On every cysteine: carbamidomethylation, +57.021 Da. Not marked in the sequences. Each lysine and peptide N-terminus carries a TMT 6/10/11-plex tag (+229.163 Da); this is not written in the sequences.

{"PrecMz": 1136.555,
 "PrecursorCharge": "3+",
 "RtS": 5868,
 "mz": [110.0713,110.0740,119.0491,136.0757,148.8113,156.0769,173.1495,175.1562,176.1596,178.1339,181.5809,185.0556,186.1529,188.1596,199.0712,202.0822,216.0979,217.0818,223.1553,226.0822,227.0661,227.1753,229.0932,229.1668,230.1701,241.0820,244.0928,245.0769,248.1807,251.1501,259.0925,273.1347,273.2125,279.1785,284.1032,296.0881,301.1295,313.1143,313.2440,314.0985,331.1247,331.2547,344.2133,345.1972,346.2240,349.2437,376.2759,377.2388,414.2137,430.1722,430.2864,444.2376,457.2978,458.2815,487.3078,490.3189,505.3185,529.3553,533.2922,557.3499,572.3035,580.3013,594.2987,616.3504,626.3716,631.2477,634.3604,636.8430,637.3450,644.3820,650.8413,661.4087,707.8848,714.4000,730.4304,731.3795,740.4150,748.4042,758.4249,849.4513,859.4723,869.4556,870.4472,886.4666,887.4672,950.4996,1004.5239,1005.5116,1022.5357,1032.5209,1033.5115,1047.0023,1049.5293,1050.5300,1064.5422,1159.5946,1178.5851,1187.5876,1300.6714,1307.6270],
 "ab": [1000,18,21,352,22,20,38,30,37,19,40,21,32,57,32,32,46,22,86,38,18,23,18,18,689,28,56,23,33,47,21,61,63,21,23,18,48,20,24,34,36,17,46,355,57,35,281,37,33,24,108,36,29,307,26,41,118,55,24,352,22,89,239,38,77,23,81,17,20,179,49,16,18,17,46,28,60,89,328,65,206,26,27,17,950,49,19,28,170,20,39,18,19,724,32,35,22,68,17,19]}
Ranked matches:
  DIVSNEYHILVNTDEEENNTTNEEK, 99%
Formula: C138[13C]8H229N35[15N]2O56
Cleavages seen: 18 of 24
Protein match: Endoplasmic reticulum chaperone GRP170 (PF3D7_1344200, C0H5H0)
Protein positions: 458-482
Measured neutral mass: 3406.643 Da
Fragment matches: Imm-H = 110.0713, Imm-Y = 136.0757, TD-H2O internal = 199.0712, SN internal = 202.0822, NT internal = 216.0979, TD internal = 217.0818, HI-CO internal = 223.1553, NE-H2O internal = 226.0822, DE-H2O internal = 227.0661, IL internal = 227.1753, NN internal = 229.0932, cleaved tag = 230.1701, EE-H2O internal = 241.0820, NE internal = 244.0928, DE internal = 245.0769, HI internal = 251.1501, EE internal = 259.0925, YH-CO internal = 273.1347, YH internal = 301.1295, SNE-H2O internal = 313.1143, SNE internal = 331.1247, b1 = 345.1972, y1 = 376.2759, YHI internal = 414.2137, EYH internal = 430.1722, a2 = 430.2864, b2 = 458.2815, y2-H2O = 487.3078, y2 = 505.3185, a3 = 529.3553, b3 = 557.3499, b8^2 = 594.2987, y3-H2O = 616.3504, b4-H2O = 626.3716, y3 = 634.3604, b4 = 644.3820, b9^2 = 650.8413, a5 = 730.4304, y4-NH3 = 731.3795, b5-H2O = 740.4150, y4 = 748.4042, b5 = 758.4249, y5 = 849.4513, a6 = 859.4723, b6-H2O = 869.4556, b6-NH3 = 870.4472, b6 = 887.4672, y6 = 950.4996, a7 = 1022.5357, b7-H2O = 1032.5209, b7-NH3 = 1033.5115, b7 = 1050.5300, y7 = 1064.5422, a8 = 1159.5946, y8 = 1178.5851, b8 = 1187.5876, b9 = 1300.6714, y9 = 1307.6270

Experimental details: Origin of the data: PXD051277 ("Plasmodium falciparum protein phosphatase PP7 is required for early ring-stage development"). Sample organism: Plasmodium falciparum 3D7. Experimental condition: strain: 3D7 DiCre PP7-HA:loxP; material: schizonts (saponin-lysed parasite pellet); medium: RPMI 1640 with Albumax II in human erythrocytes; extract: SMOAC phosphopeptide enrichment, basic reversed-phase fractionation; tmt channels: vehicle (DMSO) vs rapamycin-induced PP7 disruption, 5 each; fraction: fraction 4. Digest: trypsin. Setup: Orbitrap Eclipse, HCD.